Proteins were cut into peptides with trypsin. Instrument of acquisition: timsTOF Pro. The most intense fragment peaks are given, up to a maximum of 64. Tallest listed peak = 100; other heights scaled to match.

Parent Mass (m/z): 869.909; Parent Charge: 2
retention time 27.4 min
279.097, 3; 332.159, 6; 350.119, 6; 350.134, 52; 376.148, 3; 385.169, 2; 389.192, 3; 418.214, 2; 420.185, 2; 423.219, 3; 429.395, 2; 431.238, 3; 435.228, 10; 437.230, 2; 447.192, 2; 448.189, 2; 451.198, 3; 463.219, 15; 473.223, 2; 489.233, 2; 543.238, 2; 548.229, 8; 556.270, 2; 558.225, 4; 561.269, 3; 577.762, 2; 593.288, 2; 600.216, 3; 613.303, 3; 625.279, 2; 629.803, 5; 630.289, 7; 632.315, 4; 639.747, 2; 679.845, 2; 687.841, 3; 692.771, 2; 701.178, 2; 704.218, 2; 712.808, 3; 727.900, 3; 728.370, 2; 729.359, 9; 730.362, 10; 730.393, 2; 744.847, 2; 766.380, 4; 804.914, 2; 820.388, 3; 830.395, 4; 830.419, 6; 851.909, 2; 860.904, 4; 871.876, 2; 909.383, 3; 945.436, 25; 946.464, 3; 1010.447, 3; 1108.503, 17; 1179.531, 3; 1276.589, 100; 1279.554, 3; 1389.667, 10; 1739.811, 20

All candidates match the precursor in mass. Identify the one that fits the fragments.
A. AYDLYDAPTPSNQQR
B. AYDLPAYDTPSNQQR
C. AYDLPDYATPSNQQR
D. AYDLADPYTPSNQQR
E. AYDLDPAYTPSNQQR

Option B: AYDLPAYDTPSNQQR.

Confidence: high, 99%
Peak annotations: 431.24 = y3, 632.32 = y5, 729.36 = y6, 830.42 = y7, 945.44 = y8, 473.22 = y8²⁺, 1108.50 = y9, 1179.53 = y10, 1276.59 = y11, 1389.67 = y12, 350.13 = b3, 463.22 = b4, 909.38 = b8, 1010.45 = b9, 629.80 = y11-H2O²⁺, 630.29 = y11-NH3²⁺, 613.30 = b6-H2O, 860.90 = p-H2O²⁺, 279.10 = internal-YD, 332.16 = internal-PAY, 489.23 = internal-YDLP